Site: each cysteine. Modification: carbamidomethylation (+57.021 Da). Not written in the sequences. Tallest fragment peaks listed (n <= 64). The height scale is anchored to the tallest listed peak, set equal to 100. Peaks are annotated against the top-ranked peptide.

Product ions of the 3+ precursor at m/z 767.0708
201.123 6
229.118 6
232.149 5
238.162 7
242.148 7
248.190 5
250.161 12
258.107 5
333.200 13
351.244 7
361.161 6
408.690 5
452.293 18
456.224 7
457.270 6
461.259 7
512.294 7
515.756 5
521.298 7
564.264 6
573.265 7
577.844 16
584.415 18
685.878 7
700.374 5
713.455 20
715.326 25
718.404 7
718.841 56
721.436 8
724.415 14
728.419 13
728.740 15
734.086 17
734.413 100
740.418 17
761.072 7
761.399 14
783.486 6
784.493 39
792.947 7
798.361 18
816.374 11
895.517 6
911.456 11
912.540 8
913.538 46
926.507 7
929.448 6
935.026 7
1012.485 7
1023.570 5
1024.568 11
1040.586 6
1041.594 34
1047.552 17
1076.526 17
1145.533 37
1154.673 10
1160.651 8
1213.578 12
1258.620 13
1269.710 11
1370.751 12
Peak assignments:
m/z 238.162: y2+
m/z 351.244: y3+
m/z 452.293: y4+
m/z 584.415: y5+
m/z 713.455: y6+
m/z 784.493: y7+
m/z 913.538: y8+
m/z 457.270: y8++
m/z 1041.594: y9+
m/z 521.298: y9++
m/z 1154.673: y10+
m/z 577.844: y10++
m/z 1269.710: y11+
m/z 1370.751: y12+
m/z 685.878: y12++
m/z 792.947: y14++
m/z 935.026: y17++
m/z 250.161: b2+
m/z 715.326: b6+
m/z 816.374: b7+
m/z 408.690: b7++
m/z 929.448: b8+
m/z 515.756: b9++
m/z 1145.533: b10+
m/z 573.265: b10++
m/z 1258.620: b11+
m/z 895.517: y8-H2O+
m/z 1023.570: y9-H2O+
m/z 1024.568: y9-NH3+
m/z 512.294: y9-H2O++
m/z 926.507: y17-NH3++
m/z 232.149: b2-H2O+
m/z 333.200: b3-H3PO4+
m/z 461.259: b4-H3PO4+
m/z 718.404: b7-H3PO4+
m/z 798.361: b7-H2O+
m/z 911.456: b8-H2O+
m/z 456.224: b8-H2O++
m/z 1012.485: b9-H2O+
m/z 1047.552: b10-H3PO4+
m/z 564.264: b10-H2O++
m/z 1160.651: b11-H3PO4+
m/z 734.413: precursor-H3PO4+++
m/z 761.072: precursor-H2O+++
m/z 761.399: precursor-NH3+++
m/z 201.123: int. VT
m/z 229.118: int. DL
m/z 242.148: int. LQ
m/z 258.107: int. QE
Assignment: R[Label:13C(6)]ST[Phospho]QGVTLTDLQEAEK[Label:2H(4)]TIGR[Label:13C(6)]
P(correct): 0.70
Other possibilities: R[Label:13C(6)]S[Phospho]TQGVTLTDLQEAEK[Label:2H(4)]TIGR[Label:13C(6)] - 0.30
These differ only in where the modification sits.
Species: Homo sapiens
Observed mass: 2298.191 Da

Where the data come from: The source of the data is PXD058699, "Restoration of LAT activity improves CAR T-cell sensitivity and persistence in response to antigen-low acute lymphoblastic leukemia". The biological material was derived from Homo sapiens. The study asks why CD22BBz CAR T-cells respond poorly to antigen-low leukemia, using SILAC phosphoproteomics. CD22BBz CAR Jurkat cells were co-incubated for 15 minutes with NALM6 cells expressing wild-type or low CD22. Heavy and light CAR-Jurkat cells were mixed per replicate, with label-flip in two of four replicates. Enzymatic digestion was performed using trypsin. The instrument in this experiment was Q Exactive HF-X; ions were fragmented by HCD.